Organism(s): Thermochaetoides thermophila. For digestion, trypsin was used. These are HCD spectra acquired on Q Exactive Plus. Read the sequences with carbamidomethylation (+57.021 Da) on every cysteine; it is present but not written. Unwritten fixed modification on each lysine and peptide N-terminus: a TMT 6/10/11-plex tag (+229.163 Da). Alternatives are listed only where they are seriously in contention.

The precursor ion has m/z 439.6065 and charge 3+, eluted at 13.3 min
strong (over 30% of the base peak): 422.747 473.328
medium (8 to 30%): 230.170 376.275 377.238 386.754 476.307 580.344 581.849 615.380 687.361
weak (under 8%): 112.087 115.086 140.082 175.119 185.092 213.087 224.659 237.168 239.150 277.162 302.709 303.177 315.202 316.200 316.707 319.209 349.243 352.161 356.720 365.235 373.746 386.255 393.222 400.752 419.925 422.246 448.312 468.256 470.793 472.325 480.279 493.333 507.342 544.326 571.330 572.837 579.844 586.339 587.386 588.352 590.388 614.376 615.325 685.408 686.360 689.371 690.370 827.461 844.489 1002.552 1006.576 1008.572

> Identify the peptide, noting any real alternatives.
FVRPDPK (very strong)

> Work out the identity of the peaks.
376.275 y1 | 473.328 y2 | 237.168 y2++ | 588.352 y3 | 685.408 y4 | 470.793 y6++ | 377.238 b1 | 476.307 b2 | 316.707 b3++ | 365.235 b4++ | 844.489 b5 | 422.747 b5++ | 571.330 y3-NH3 | 615.380 b3-NH3 | 356.720 b4-NH3++ | 827.461 b5-NH3 | 349.243 a1 | 448.312 a2 | 185.092 internal PD-CO | 213.087 internal PD | 468.256 internal VRPD | 112.087 immonium R-NH3 | 230.170 whole tag

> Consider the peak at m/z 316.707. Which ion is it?
The peak at m/z 316.707 is the ion b3++, which here means the first 3 residues (FVR), charge 2+.

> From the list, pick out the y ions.
y1, y2, y3, y4 and y6.

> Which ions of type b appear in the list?
b1, b2, b3, b4 and b5.

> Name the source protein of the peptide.
Uncharacterized protein (CTHT_0054070, G0SBM1, Chaetomium thermophilum), residues 324 to 330.